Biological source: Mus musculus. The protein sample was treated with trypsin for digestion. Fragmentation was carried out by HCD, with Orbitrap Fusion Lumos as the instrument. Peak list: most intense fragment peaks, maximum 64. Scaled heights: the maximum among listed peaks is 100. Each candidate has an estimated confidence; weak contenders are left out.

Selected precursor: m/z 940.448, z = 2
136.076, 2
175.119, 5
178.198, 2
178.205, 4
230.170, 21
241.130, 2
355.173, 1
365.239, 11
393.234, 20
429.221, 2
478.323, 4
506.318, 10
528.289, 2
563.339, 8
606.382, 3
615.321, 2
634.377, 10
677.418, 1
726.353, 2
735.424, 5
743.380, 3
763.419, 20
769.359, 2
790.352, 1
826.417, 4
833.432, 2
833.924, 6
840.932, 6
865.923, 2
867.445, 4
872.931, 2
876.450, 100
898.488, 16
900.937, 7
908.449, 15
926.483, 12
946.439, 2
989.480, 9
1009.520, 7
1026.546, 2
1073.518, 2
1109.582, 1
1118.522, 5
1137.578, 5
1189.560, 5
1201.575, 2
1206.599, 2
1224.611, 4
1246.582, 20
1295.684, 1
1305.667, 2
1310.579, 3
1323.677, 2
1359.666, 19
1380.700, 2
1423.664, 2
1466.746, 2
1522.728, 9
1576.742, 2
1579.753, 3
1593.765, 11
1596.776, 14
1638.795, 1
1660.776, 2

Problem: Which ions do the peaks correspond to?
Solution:
175.119: y1 +R
393.234: b1 +(+229.16)-Y
506.318: b2 +L
563.339: b3 +G
634.377: b4 +A
763.419: b5 +E
926.483: b6 +Y
1073.518: b7 +M(+15.99)
1201.575: b8 +Q
429.221: y4-CH4SO
528.289: y5-CH4SO
615.321: y6-CH4SO
743.380: y7-CH4SO
790.352: y7-NH3
1310.579: y12-CH4SO
1423.664: y13-CH4SO
1009.520: b7-CH4SO
1137.578: b8-CH4SO
1224.611: b9-CH4SO
1323.677: b10-CH4SO
1380.700: b11-CH4SO
365.239: a1
478.323: a2
606.382: a4
735.424: a5
898.488: a6
908.449: prec-CH4SO^2+
136.076: imm(Y)
230.170: cleaved tag

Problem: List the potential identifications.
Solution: (+229.16)-YLGAEYM(+15.99)QSVGNM(+15.99)R, very strong

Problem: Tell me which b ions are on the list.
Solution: b1, b2, b3, b4, b5, b6, b7 and b8.